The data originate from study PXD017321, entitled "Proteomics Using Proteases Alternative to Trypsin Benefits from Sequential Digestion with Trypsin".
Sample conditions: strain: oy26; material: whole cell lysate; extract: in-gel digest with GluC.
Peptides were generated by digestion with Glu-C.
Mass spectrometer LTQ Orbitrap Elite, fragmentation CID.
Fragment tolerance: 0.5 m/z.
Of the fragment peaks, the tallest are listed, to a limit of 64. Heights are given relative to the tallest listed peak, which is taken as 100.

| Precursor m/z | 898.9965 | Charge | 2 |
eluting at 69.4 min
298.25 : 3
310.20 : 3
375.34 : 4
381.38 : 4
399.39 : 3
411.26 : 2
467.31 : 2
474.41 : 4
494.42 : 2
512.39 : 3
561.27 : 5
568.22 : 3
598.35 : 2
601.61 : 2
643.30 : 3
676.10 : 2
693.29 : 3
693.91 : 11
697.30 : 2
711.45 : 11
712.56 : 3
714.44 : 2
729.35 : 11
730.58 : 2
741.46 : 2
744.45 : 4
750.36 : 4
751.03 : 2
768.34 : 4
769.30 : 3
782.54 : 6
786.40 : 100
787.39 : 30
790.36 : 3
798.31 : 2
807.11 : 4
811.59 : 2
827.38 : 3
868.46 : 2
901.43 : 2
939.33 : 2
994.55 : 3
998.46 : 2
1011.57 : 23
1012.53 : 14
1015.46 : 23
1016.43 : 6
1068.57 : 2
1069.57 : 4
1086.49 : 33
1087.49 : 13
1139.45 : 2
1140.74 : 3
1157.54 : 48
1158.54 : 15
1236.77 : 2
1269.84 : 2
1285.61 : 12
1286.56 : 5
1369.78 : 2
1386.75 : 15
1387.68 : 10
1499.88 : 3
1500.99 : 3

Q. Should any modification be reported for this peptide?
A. No.

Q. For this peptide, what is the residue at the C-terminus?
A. Glutamate, E.

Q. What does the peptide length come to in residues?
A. 18 residues in total.

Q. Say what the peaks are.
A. 375.34 -> y(3) +RAE, 561.27 -> y(5) +SV, 729.35 -> y(7) +PA, 786.40 -> y(8) +G, 901.43 -> y(9) +D, 1015.46 -> y(10) +N, 1086.49 -> y(11) +A, 1157.54 -> y(12) +A, 1285.61 -> y(13) +K, 643.30 -> y(13)++, 1386.75 -> y(14) +T, 693.91 -> y(14)++, 1499.88 -> y(15) +L, 750.36 -> y(15)++, 807.11 -> y(16)++ +I, 298.25 -> b(3) +LAI, 411.26 -> b(4) +L, 512.39 -> b(5) +T, 711.45 -> b(7) +KA, 782.54 -> b(8) +A, 1011.57 -> b(10) +ND, 1236.77 -> b(13) +GPA, 768.34 -> y(8)-H2O, 998.46 -> y(10)-NH3, 1069.57 -> y(11)-NH3, 1139.45 -> y(12)-H2O, 494.42 -> b(5)-H2O, 994.55 -> b(10)-NH3, 712.56 -> b(7) isotope, 787.39 -> y(8) isotope, 1012.53 -> b(10) isotope, 1016.43 -> y(10) isotope, 1087.49 -> y(11) isotope, 1158.54 -> y(12) isotope, 1286.56 -> y(13) isotope, 1387.68 -> y(14) isotope, 1500.99 -> y(15) isotope

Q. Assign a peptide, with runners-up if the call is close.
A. LAILTKAANDGPASVRAE (very high, 99%)

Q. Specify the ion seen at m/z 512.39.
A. At m/z 512.39 the ion is b(5), which denotes the first 5 residues (LAILT), charge 1+.

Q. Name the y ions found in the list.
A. y3, y5, y7, y8, y9, y10, y11, y12, y13, y14, y15 and y16.

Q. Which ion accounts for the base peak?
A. Identity of m/z 786.40: y(8) - the last 8 residues (GPASVRAE), charge 1+.

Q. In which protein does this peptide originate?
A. Probable 5-methyltetrahydropteroyltriglutamate--homocysteine methyltransferase (met26, Q9UT19), residues 364 to 381.